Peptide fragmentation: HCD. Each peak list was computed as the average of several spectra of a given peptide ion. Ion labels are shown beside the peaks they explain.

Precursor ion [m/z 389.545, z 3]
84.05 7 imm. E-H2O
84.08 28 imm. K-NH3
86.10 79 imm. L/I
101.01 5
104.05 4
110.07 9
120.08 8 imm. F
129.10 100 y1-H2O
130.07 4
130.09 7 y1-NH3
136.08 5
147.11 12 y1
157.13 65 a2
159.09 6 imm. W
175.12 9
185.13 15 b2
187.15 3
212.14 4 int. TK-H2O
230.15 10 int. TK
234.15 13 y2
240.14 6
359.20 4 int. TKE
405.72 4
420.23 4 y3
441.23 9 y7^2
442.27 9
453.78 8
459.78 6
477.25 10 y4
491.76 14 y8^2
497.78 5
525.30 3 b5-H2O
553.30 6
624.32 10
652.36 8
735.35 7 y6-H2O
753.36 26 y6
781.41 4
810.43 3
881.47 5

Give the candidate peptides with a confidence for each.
{"ALTKEFGWSK": "very high, 99%"}